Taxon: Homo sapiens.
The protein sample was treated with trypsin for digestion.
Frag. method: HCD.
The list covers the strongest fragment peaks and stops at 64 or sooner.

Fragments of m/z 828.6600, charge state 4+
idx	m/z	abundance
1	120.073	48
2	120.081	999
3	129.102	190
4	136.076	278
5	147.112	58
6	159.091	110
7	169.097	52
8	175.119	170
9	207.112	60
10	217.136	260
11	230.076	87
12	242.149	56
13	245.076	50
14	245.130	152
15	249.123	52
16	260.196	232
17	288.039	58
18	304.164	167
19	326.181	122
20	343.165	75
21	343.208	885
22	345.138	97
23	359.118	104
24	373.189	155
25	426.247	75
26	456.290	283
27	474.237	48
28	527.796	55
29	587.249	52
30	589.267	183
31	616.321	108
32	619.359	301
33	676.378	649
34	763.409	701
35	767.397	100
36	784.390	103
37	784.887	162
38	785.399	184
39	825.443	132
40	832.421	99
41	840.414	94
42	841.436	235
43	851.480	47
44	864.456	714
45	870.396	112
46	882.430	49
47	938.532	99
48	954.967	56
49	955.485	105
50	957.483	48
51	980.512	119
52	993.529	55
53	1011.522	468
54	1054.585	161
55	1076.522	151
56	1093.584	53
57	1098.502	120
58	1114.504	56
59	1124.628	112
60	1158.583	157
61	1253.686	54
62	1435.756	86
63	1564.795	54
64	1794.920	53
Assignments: {"y1": 175.119, "y3": 343.208, "y4": 456.290, "y5": 619.359, "y6": 676.378, "y7": 763.409, "y8": 864.456, "y9": 1011.522, "y10": 1158.583, "b2": 245.130, "b3": 373.189, "b4": 474.237, "b5": 589.267, "b14++": 784.887, "b15++": 841.436, "b16": 1794.920, "b17++": 955.485, "y3-NH3": 326.181, "b15-H2O++": 832.421, "a2": 217.136, "int PA": 169.097, "int LQ": 242.149, "int DE": 245.076, "int FT": 249.123, "int QTD": 345.138, "int PTAR": 426.247, "immonium F": 120.081, "immonium Y": 136.076}
Proposed peptide: MLQTDPTARPTINELLN(+0.98)DEFFTSGYIPAR 95%
Monoisotopic mass: 3310.6180 Da; Mass error: -2.1 ppm; Matched intensity: 69%; Protein: Serine/threonine-protein kinase PLK1 (PLK1, P53350); Taxon: Homo sapiens; Order not shown by the fragments: M1-L2, P6-E14, D18-E19, P27-A28